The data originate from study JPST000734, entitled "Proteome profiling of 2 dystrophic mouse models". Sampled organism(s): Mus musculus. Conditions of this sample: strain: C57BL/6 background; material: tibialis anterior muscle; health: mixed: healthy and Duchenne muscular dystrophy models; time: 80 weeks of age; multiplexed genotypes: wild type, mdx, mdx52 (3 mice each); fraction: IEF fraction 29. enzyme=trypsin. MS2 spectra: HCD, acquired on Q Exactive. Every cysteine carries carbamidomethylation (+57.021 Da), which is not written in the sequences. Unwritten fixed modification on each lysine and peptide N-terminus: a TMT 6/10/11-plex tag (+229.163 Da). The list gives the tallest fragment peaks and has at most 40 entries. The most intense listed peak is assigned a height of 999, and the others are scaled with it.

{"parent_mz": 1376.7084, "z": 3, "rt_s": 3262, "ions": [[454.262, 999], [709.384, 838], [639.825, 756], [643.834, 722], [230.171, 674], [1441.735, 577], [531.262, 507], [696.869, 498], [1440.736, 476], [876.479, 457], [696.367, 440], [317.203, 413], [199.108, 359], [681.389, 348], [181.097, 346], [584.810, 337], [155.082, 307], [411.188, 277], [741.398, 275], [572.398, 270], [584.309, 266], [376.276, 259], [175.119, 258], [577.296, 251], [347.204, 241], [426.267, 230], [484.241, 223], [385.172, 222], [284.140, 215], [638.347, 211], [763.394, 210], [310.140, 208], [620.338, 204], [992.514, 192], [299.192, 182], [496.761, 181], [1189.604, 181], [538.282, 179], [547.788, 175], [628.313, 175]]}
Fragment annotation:
175.119	y1 +R
347.204	y3 +AT
577.296	y5 +TE
763.394	y7 +SV
876.479	y8 +L
1189.604	y11 +PTD
643.834	y12^2 +P
1440.736	y14 +PG
317.203	b1 +S
454.262	b2 +H
638.347	b4 +PS
709.384	b5 +A
992.514	b7 +PW
496.761	b7^2
639.825	b10^2 +TGQ
696.367	b11^2 +I
620.338	b4-H2O
538.282	b8-H2O^2
426.267	a2
681.389	a5
155.082	int(PG)
181.097	int(PT-H2O)
199.108	int(PT)
284.140	int(PW)
385.172	int(PTEG)
411.188	int(PPTD)
484.241	int(PTEGV)
230.171	intact tag
696.869	b11^2 M+1
1441.735	y14 M+1
Call: SHPSAPWTGQIIVTEEEPTEGVIPGPPTDLSVTEATR
P(correct): 90%
Modified residues: only the fixed ones
Formula: C179[13C]4H288N45[15N]O62
Mass error: +3.2 ppm
Intensity explained: 81%
From protein: Myomesin-1 (Myom1, Q62234)
Location: 595-631